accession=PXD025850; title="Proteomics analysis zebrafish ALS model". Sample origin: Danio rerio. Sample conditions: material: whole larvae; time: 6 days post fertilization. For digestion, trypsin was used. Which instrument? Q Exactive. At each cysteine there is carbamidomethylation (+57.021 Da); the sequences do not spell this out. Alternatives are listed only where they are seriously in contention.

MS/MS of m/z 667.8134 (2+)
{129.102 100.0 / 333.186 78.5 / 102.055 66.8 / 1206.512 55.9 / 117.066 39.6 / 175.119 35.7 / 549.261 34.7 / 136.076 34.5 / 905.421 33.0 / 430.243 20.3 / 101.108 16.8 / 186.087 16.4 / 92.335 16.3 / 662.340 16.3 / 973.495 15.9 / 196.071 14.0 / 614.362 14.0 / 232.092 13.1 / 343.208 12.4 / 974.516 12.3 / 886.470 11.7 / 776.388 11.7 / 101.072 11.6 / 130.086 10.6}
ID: KGEDENLTDTGR
Posterior probability: 0.99
Other candidates: none close
Cleavages seen: 7 of 11; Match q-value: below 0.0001; From protein: Titin isoform X1 (ttn.1, A0AC58GHJ4); Residues: 14340-14351; Species: Danio rerio; Precursor neutral mass: 1333.612 Da; Order taken from the database: G2-D4, T8-D9, T10-G11
Interpreted peaks: a1 at 101.108, immonium E at 102.055, y1 at 175.119, y3 at 333.186, y5 at 549.261, y6 at 662.340, y7 at 776.388, y8 at 905.421, y11 at 1206.512